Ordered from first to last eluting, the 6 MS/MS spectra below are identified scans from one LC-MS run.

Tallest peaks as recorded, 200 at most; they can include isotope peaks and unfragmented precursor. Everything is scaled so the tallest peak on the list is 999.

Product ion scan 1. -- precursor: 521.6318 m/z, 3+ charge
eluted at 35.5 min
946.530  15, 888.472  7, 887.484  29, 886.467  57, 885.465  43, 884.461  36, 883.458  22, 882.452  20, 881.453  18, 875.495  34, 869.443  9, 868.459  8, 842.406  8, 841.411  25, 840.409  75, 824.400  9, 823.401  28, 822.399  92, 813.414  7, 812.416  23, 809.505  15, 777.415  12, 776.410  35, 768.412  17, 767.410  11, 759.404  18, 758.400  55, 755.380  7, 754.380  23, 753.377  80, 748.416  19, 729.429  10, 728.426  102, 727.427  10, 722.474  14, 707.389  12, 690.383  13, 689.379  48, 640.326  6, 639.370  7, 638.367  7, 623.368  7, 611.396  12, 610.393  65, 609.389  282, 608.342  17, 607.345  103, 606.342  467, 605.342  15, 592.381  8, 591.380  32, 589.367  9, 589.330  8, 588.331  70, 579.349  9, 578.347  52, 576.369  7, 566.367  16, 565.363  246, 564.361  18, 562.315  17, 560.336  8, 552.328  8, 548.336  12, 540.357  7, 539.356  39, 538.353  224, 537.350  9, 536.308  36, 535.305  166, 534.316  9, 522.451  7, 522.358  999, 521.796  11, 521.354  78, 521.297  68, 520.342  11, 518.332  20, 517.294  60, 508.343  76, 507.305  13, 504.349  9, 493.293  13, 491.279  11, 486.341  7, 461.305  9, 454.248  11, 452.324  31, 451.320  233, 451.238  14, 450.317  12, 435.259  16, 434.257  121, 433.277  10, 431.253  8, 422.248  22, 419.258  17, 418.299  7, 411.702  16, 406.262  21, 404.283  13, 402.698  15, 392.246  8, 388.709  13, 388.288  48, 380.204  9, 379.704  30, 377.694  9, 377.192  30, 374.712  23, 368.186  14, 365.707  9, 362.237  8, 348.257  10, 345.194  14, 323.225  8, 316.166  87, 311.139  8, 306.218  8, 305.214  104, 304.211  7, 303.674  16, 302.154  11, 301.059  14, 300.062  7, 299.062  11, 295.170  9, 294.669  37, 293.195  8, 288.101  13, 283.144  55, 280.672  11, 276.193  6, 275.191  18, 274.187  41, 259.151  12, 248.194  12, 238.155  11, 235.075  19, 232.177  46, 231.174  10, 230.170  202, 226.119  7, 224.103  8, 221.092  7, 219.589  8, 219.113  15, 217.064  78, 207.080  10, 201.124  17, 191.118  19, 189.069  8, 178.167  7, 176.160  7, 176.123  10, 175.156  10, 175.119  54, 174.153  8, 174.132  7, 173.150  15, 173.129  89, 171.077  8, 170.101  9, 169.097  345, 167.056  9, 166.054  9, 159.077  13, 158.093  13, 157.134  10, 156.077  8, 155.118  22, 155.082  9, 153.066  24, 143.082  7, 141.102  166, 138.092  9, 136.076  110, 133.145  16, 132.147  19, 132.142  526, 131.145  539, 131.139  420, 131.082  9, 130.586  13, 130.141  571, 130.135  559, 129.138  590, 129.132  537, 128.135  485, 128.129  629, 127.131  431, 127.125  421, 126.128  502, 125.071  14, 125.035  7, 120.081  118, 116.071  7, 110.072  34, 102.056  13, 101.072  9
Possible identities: {"[TMTpro]-ETAM[Oxidation]SIASK[TMTpro] at M+1": "secure"}
Peak assignments:
102.056: imm(E)
126.128: reporter
127.125: reporter
127.131: reporter
128.129: reporter
128.135: reporter
129.132: reporter
129.138: reporter
130.135: reporter
130.141: reporter
131.139: reporter
131.145: reporter
132.142: reporter
132.147: reporter
133.145: reporter
305.214: intact tag
306.218: intact tag M+1
406.262: a1
434.257: b1
435.259: b1 M+1
451.320: y1
452.324: y1 M+1
507.305: a2
517.294: b2-H2O
520.342: y2-H2O
521.297: prec^3+
535.305: b2
536.308: b2 M+1
538.353: y2
539.356: y2 M+1
540.357: y2 M+2
578.347: a3
579.349: a3 M+1
588.331: b3-H2O
589.330: b3-H2O M+1
591.380: y3-H2O
592.381: y3-H2O M+1
606.342: b3
607.345: b3 M+1
609.389: y3
610.393: y3 M+1
611.396: y3 M+2
689.379: b4-CH4SO
690.383: b4-CH4SO M+1
722.474: y4
753.377: b4
754.380: b4 M+1
755.380: b4 M+2
776.410: b5-CH4SO
777.415: b5-CH4SO M+1
809.505: y5
812.416: a5
813.414: a5 M+1
822.399: b5-H2O
823.401: b5-H2O M+1
824.400: b5-H2O M+2
840.409: b5
841.411: b5 M+1

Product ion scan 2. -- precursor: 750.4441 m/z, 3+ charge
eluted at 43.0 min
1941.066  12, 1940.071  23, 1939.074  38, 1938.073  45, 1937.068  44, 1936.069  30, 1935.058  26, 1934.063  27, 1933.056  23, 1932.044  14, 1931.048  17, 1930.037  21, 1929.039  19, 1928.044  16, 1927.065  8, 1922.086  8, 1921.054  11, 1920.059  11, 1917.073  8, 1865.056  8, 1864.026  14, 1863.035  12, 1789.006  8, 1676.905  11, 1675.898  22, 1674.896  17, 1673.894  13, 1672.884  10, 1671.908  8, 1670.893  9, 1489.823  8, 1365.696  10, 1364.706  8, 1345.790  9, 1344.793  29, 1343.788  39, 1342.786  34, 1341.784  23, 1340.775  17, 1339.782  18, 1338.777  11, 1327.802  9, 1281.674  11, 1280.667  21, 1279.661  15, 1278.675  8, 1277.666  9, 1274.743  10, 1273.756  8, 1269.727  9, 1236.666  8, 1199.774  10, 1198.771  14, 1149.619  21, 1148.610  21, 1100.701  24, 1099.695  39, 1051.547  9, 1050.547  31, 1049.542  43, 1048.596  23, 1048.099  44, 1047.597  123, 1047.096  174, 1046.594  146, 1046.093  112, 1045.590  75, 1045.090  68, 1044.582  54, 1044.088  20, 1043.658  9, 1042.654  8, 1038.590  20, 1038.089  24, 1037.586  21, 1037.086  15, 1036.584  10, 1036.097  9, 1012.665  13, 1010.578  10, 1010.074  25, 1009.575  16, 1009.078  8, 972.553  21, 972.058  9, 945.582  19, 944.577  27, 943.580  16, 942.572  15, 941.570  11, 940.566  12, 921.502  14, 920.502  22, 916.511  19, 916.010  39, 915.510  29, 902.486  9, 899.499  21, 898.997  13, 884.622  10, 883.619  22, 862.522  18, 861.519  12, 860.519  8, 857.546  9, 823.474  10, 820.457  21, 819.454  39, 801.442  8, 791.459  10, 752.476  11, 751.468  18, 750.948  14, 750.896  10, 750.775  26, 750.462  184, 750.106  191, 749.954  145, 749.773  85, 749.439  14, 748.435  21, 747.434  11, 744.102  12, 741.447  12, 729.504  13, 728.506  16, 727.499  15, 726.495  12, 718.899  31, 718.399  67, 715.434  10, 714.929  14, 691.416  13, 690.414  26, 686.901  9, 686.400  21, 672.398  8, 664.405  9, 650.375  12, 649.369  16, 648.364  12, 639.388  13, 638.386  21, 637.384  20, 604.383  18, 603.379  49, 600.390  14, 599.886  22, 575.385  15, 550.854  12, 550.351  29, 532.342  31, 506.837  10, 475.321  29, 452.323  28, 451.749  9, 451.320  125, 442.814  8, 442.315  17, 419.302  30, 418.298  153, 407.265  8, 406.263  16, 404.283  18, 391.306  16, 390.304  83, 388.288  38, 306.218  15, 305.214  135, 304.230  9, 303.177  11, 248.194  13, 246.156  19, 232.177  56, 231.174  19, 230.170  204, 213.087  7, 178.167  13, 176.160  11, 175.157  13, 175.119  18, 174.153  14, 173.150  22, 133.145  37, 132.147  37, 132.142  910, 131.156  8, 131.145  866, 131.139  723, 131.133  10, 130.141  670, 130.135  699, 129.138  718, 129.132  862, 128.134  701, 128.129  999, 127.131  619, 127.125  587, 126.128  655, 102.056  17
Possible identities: {"[TMTpro]-IGGASETEVSEK[TMTpro]K[TMTpro] at M+2": "secure"}
Peak assignments:
102.056: imm(E)
126.128: reporter
127.125: reporter
127.131: reporter
128.129: reporter
128.134: reporter
129.132: reporter
129.138: reporter
130.135: reporter
130.141: reporter
131.133: reporter
131.139: reporter
131.145: reporter
132.142: reporter
132.147: reporter
133.145: reporter
305.214: intact tag
306.218: intact tag M+1
390.304: a1
391.306: a1 M+1
418.298: b1
419.302: b1 M+1
442.315: y2^2+
442.814: y2^2+ M+1
451.320: y1
452.323: y1 M+1
475.321: b2
506.837: y3^2+
532.342: b3
550.351: y4^2+
550.854: y4^2+ M+1
575.385: a4
599.886: y5^2+
600.390: y5^2+ M+1
603.379: b4
604.383: b4 M+1
664.405: y6^2+
672.398: b5-H2O
690.414: b5
691.416: b5 M+1
714.929: y7^2+
715.434: y7^2+ M+1
744.102: prec-NH3^3+
749.773: prec^3+
750.106: prec^3+ M+1
791.459: a6
801.442: b6-H2O
819.454: b6
820.457: b6 M+1
883.619: y2
884.622: y2 M+1
898.997: b12^2+
899.499: b12^2+ M+1
902.486: b7-H2O
915.510: y12^2+
916.010: y12^2+ M+1
916.511: y12^2+ M+2
920.502: b7
921.502: b7 M+1
1012.665: y3
1049.542: b8
1050.547: b8 M+1
1051.547: b8 M+2
1099.695: y4
1100.701: y4 M+1
1148.610: b9
1149.619: b9 M+1
1198.771: y5
1199.774: y5 M+1
1327.802: y6

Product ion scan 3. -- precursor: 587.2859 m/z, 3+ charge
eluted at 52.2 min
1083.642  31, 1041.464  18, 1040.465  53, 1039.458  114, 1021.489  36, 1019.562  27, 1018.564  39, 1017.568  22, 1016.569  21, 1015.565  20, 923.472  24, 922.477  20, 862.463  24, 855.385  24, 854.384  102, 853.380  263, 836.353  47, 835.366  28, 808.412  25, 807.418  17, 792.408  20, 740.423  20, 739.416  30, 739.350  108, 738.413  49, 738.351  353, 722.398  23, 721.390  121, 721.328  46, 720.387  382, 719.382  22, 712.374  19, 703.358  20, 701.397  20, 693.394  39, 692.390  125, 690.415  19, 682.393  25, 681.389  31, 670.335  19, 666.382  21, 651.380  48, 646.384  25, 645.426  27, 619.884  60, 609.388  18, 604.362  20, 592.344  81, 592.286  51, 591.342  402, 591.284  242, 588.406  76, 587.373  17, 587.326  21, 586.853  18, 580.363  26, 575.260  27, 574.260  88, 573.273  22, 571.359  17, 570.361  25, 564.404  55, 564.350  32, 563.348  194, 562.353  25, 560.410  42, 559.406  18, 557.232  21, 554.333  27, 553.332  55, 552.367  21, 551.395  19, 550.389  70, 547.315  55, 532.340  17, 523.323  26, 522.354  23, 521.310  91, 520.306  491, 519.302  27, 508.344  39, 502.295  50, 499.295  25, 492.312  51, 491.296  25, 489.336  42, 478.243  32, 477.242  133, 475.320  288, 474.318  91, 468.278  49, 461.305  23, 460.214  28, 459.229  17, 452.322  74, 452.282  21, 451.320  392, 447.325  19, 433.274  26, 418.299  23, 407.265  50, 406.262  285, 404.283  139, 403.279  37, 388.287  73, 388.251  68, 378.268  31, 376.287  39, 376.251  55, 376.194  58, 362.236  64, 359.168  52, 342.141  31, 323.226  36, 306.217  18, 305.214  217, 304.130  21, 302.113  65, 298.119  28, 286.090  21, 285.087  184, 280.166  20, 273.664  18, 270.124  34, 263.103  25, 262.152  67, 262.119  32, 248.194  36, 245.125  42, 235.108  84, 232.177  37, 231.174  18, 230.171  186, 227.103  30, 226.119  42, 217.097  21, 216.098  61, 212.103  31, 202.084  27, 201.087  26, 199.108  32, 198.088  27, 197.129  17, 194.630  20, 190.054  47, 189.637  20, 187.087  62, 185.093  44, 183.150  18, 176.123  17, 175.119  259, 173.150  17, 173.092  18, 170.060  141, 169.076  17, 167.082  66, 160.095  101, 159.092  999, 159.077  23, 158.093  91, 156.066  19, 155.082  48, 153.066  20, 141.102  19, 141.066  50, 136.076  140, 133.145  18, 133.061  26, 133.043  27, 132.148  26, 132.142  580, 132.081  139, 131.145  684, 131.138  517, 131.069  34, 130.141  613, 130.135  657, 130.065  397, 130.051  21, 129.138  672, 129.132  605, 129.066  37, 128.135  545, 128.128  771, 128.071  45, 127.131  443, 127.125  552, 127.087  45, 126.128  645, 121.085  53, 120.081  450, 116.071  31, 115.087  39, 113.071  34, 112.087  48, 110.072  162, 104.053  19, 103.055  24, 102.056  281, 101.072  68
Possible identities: {"[TMTpro]-TNAEWDFNTNSR at M+1": "secure"}
Peak assignments:
102.056: imm(E)
112.087: imm(R-NH3)
120.081: imm(F)
121.085: imm(F) M+1
126.128: reporter
127.125: reporter
127.131: reporter
128.128: reporter
128.135: reporter
129.132: reporter
129.138: reporter
130.135: reporter
130.141: reporter
131.138: reporter
131.145: reporter
132.142: reporter
132.148: reporter
133.145: reporter
158.093: y1-NH3
159.092: imm(W)
160.095: imm(W) M+1
173.092: AE-CO internal
175.119: y1
176.123: y1 M+1
198.088: NT-H2O internal
201.087: AE internal
202.084: NS internal
216.098: NT internal
235.108: DF-CO internal
245.125: y2-NH3
262.119: FN internal
262.152: y2
263.103: DF internal
302.113: WD internal
305.214: intact tag
306.217: intact tag M+1
359.168: y3-NH3
376.194: y3
378.268: a1
406.262: b1
407.265: b1 M+1
459.229: y4-H2O
460.214: y4-NH3
477.242: y4
478.243: y4 M+1
492.312: a2
502.295: b2-H2O
520.306: b2
521.310: b2 M+1
563.348: a3
564.350: a3 M+1
573.273: y5-H2O
574.260: y5-NH3
575.260: y5-NH3 M+1
591.284: y5
591.342: b3
592.286: y5 M+1
592.344: b3 M+1
692.390: a4
693.394: a4 M+1
703.358: b4-NH3
720.387: b4
721.328: y6-NH3
721.390: b4 M+1
722.398: b4 M+2
738.351: y6
739.350: y6 M+1
835.366: y7-H2O
836.353: y7-NH3
853.380: y7
854.384: y7 M+1
855.385: y7 M+2
1021.489: b6
1039.458: y8
1040.465: y8 M+1
1041.464: y8 M+2

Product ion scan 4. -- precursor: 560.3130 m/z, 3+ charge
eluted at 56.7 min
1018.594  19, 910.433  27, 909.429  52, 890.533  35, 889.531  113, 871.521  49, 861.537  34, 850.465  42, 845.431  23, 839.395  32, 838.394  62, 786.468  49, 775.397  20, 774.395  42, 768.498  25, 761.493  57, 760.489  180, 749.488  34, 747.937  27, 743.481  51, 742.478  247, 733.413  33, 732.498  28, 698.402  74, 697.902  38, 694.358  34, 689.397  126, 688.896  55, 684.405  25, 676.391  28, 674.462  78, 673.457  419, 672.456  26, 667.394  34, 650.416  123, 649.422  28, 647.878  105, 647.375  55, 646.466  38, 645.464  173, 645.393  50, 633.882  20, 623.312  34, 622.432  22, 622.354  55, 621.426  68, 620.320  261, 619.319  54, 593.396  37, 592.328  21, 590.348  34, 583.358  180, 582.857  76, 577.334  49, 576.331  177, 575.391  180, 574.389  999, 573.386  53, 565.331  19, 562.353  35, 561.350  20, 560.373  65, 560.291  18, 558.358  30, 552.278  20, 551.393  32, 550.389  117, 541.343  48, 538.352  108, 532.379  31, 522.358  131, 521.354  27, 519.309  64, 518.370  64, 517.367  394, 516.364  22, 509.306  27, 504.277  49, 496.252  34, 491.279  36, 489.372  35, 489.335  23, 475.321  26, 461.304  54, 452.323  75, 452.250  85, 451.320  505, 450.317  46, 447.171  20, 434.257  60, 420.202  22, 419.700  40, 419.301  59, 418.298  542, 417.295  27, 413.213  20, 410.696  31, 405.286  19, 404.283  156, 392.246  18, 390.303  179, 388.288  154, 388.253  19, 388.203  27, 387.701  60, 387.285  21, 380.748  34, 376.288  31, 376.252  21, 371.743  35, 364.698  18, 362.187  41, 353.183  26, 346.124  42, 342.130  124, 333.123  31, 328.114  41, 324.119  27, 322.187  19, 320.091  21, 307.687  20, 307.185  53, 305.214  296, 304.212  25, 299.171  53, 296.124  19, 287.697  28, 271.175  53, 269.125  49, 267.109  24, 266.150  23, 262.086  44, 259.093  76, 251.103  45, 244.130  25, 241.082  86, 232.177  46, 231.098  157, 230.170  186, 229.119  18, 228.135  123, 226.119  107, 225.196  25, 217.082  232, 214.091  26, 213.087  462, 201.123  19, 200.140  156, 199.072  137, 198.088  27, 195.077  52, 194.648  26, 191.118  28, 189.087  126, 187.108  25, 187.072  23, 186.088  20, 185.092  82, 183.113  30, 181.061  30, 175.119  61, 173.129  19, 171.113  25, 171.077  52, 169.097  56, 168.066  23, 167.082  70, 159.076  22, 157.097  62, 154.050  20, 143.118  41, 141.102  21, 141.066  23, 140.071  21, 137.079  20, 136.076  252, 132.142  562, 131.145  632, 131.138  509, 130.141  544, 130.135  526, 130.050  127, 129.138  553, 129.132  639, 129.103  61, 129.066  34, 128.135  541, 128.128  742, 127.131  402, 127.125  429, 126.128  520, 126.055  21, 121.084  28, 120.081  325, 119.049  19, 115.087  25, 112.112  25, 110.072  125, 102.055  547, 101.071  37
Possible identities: {"[TMTpro]-VDGM[Oxidation]DAFAVK[TMTpro] at M+2": "probable"}
Peak assignments:
120.081: imm(F)
121.084: imm(F) M+1
126.128: reporter
127.125: reporter
127.131: reporter
128.128: reporter
128.135: reporter
129.132: reporter
129.138: reporter
130.135: reporter
130.141: reporter
131.138: reporter
131.145: reporter
132.142: reporter
305.214: intact tag
376.288: a1
404.283: b1
405.286: b1 M+1
451.320: y1
452.323: y1 M+1
519.309: b2
532.379: y2-H2O
550.389: y2
551.393: y2 M+1
576.331: b3
577.334: b3 M+1
621.426: y3
622.432: y3 M+1
768.498: y4
774.395: b5-CH4SO
775.397: b5-CH4SO M+1
838.394: b5
839.395: b5 M+1
845.431: b6-CH4SO
909.429: b6
910.433: b6 M+1

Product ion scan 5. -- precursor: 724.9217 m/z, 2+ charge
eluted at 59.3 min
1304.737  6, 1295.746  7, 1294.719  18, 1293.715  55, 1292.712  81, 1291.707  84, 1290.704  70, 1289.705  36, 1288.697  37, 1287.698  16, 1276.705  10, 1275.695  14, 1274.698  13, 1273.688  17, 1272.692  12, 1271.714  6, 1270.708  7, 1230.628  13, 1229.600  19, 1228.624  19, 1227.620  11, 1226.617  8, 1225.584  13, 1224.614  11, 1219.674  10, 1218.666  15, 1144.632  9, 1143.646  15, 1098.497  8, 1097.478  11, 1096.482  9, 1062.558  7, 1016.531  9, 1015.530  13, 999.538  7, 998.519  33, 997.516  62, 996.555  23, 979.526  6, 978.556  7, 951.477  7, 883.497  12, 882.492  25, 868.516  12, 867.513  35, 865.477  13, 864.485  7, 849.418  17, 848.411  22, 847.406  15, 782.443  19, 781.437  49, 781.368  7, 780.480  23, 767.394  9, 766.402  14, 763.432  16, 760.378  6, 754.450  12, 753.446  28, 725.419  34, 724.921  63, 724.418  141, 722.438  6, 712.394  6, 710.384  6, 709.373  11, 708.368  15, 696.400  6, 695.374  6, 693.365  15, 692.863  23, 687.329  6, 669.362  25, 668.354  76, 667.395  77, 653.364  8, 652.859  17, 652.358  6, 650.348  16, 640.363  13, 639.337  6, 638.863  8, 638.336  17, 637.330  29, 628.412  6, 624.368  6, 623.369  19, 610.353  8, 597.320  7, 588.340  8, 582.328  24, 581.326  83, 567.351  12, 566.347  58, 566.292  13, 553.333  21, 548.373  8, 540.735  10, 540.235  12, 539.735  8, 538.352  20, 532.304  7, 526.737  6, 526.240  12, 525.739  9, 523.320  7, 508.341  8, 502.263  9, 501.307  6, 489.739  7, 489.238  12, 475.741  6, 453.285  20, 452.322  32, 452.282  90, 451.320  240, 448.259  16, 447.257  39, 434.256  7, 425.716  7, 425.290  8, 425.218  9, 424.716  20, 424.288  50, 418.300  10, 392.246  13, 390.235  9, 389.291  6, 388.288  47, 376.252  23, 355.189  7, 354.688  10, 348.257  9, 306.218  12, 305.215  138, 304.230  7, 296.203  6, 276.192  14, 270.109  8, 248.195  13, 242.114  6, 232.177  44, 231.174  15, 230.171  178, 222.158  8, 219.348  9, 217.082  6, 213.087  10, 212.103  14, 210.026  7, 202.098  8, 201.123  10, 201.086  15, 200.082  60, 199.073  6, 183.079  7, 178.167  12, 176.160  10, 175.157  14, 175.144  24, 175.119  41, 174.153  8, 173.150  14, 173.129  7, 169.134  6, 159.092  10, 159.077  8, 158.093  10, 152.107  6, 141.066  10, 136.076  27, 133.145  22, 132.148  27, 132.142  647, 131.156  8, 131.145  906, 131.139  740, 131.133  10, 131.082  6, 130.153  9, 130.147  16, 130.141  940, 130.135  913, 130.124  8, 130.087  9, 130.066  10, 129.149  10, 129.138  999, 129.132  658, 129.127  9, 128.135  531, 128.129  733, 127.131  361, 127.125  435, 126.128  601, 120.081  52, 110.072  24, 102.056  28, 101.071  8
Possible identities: {"[TMTpro]-FESLTDK[TMTpro] at M+1": "secure"}
Peak assignments:
102.056: imm(E)
120.081: imm(F)
126.128: reporter
127.125: reporter
127.131: reporter
128.129: reporter
128.135: reporter
129.127: reporter
129.132: reporter
129.138: reporter
130.135: reporter
130.141: reporter
130.147: reporter
131.133: reporter
131.139: reporter
131.145: reporter
132.142: reporter
132.148: reporter
133.145: reporter
305.215: intact tag
306.218: intact tag M+1
424.288: a1
425.290: a1 M+1
434.256: y5^2+
451.320: y1
452.282: b1
452.322: y1 M+1
453.285: b1 M+1
553.333: a2
566.347: y2
567.351: y2 M+1
581.326: b2
582.328: b2 M+1
640.363: a3
650.348: b3-H2O
667.395: y3
668.354: b3
669.362: b3 M+1
724.418: prec^2+
724.921: prec^2+ M+1
725.419: prec^2+ M+2
753.446: a4
754.450: a4 M+1
763.432: b4-H2O
780.480: y4
781.437: b4
782.443: b4 M+1
864.485: b5-H2O
867.513: y5
868.516: y5 M+1
882.492: b5
883.497: b5 M+1
979.526: y6-NH3
996.555: y6
997.516: b6
998.519: b6 M+1

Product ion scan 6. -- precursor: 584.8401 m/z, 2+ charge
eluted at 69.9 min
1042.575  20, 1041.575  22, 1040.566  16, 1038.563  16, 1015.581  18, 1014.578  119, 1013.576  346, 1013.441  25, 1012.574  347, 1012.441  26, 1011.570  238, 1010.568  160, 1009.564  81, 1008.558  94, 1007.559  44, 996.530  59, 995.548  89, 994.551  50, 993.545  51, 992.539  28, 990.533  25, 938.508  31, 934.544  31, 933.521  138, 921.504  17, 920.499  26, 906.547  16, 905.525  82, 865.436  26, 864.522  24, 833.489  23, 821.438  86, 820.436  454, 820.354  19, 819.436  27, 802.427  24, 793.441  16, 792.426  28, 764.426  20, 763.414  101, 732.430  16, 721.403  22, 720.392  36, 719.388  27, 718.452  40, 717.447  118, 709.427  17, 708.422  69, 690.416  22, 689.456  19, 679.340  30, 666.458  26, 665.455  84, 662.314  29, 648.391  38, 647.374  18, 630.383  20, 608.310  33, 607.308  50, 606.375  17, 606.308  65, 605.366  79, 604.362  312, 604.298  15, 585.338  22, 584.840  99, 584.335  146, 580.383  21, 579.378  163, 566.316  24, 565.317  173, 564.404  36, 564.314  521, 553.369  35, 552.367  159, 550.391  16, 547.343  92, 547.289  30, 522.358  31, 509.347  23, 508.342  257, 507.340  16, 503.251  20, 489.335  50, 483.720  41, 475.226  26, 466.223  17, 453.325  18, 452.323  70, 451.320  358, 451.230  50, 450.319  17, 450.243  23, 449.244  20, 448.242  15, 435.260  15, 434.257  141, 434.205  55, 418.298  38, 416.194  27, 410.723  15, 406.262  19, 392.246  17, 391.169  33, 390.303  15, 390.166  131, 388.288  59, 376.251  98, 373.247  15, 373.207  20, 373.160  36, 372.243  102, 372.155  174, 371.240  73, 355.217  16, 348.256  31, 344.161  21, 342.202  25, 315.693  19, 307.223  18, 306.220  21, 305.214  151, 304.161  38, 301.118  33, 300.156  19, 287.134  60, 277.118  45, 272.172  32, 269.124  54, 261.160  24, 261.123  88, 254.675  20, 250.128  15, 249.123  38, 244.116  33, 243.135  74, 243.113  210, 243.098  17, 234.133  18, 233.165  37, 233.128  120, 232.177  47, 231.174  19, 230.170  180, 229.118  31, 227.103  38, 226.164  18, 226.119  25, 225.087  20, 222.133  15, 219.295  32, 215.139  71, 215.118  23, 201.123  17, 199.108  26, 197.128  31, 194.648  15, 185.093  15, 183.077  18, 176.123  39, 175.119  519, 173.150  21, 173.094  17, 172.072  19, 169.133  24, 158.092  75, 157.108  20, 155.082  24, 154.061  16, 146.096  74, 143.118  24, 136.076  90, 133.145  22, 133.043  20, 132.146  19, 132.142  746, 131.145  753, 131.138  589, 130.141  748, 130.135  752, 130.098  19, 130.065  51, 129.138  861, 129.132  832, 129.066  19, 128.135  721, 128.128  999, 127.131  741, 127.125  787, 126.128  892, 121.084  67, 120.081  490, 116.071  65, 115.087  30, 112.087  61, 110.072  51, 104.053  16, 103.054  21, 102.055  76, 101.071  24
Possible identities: {"[TMTpro]-AIDLFER at M+1": "probable", "[TMTpro]-ALDLFER at M+1": "outside chance"}
The I/L forms fit the peaks equally well.
Peak assignments, taking the likeliest candidate:
102.055: imm(E)
112.087: imm(R-NH3)
120.081: imm(F)
121.084: imm(F) M+1
126.128: reporter
127.125: reporter
127.131: reporter
128.128: reporter
128.135: reporter
129.132: reporter
129.138: reporter
130.135: reporter
130.141: reporter
131.138: reporter
131.145: reporter
132.142: reporter
132.146: reporter
133.145: reporter
157.108: y1-H2O
158.092: y1-NH3
175.119: y1
176.123: y1 M+1
287.134: y2-NH3
304.161: y2
305.214: intact tag
306.220: intact tag M+1
342.202: IDL internal
348.256: a1
376.251: b1
434.205: y3-NH3
451.230: y3
489.335: b2
547.289: y4-NH3
564.314: y4
565.317: y4 M+1
566.316: y4 M+2
584.335: prec^2+
584.840: prec^2+ M+1
585.338: prec^2+ M+2
604.362: b3
605.366: b3 M+1
606.375: b3 M+2
662.314: y5-NH3
679.340: y5
689.456: a4
717.447: b4
718.452: b4 M+1
792.426: y6
864.522: b5

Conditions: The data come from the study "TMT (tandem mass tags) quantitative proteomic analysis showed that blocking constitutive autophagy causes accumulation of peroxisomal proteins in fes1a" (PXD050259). Sample organism: Arabidopsis thaliana. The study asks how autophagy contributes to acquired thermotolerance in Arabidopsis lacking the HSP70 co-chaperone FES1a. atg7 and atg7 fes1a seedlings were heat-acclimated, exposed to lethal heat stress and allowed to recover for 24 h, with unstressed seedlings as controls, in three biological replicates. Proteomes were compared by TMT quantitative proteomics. The sample: material: seedlings; medium: MS solid medium. The proteins had been digested by trypsin. Fragmentation was carried out by HCD, with Q Exactive HF as the instrument.